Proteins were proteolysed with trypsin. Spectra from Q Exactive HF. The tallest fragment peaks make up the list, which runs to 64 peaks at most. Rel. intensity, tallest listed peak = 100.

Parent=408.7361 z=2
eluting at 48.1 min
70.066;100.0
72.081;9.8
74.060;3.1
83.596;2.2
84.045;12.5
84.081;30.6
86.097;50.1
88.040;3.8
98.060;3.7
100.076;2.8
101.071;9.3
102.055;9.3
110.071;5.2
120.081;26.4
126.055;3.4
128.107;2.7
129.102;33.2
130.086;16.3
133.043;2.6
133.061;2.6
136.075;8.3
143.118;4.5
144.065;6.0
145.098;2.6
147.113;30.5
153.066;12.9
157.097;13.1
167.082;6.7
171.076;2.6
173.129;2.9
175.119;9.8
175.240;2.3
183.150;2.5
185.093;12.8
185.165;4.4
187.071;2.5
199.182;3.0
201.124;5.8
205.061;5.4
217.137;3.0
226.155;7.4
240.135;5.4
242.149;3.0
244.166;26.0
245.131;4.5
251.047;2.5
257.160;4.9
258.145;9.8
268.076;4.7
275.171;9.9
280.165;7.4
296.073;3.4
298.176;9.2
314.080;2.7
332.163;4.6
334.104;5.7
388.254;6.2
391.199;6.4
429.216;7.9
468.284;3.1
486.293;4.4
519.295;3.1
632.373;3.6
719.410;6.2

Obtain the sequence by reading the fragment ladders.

A precursor at m/z 408.7361 with charge 2+ means a neutral mass of 815.458 Da.

Start at 19.018 (water plus a proton) and follow the y series from the C-terminus:
y1 147.113: +128.095 = K
y2 275.171: +128.058 = Q
y3 388.254: +113.083 = L/I
y4 519.295: +131.041 = M
y5 632.373: +113.078 = L/I
y6 719.410: +87.037 = S
Delta (MH+ - last y): 97.05 = P

From a start of one proton (1.007), the b ions read from the N-terminal end:
b2 185.093: +184.086 = a gap, perhaps P + S
b3 298.176: +113.083 = L/I
b4 429.216: +131.040 = M
Subtracting water and the last b ion from MH+: 369.24 = an unread stretch

The matched sequence, PSLMIQK, has a theoretical mass of 815.458 Da. Telling L from I takes more than these masses.

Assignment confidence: 99%
Ions assigned: {"70.066": "imm(P)", "84.045": "imm(Q-NH3)", "84.081": "imm(K-NH3)", "86.097": "imm(L/I)", "101.071": "imm(Q)", "129.102": "y1-H2O", "130.086": "y1-NH3", "147.113": "y1", "157.097": "a2", "167.082": "b2-H2O", "173.129": "internal-SL-CO", "185.093": "b2", "201.124": "internal-SL", "217.137": "internal-LM-CO", "242.149": "internal-IQ", "245.131": "internal-LM", "257.160": "y2-H2O", "258.145": "y2-NH3", "275.171": "y2", "280.165": "b3-H2O", "298.176": "b3", "332.163": "internal-SLM", "388.254": "y3", "429.216": "b4", "519.295": "y4", "632.373": "y5", "719.410": "y6"}